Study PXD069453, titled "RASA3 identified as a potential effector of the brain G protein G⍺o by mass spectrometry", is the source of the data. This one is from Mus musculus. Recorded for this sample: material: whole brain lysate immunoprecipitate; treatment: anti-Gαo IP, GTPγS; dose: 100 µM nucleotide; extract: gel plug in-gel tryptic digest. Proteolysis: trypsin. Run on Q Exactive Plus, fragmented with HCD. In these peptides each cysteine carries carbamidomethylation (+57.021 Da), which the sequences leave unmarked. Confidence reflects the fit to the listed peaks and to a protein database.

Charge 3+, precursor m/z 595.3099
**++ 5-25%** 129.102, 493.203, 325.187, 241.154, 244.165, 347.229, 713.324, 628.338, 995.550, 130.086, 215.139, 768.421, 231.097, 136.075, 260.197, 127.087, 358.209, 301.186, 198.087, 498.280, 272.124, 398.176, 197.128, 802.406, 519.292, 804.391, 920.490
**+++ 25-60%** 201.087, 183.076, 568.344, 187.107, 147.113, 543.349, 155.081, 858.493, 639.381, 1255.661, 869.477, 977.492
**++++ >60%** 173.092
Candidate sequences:
1. [+42.0106]-SAASGIPYHSEVPVSLK (0.90)
Modified residues: acetylation on the N-terminus | Formula: C80H126N20O26 | Calculated monoisotopic mass: 1782.9152 Da | Precursor mass error: -4.1 ppm | Share of listed intensity explained: 60% | Neutral mass: 1782.908 Da | Order not shown by the fragments: S1-A2, S4-I6, P7-Y8, S10-V12, P13-V14
Peak identities: {"y1": 147.11, "y2": 260.20, "y3": 347.23, "y5": 543.35, "y8": 858.49, "y9": 995.55, "y9^2": 498.28, "y11": 1255.66, "y11^2": 628.34, "b2": 201.09, "b3": 272.12, "y1-H2O": 129.10, "y1-NH3": 130.09, "y4-NH3^2": 215.14, "b2-H2O": 183.08, "a2": 173.09, "int. VS": 187.11, "int. VP": 197.13, "int. PYHSEV": 713.32, "Imm-Y": 136.08}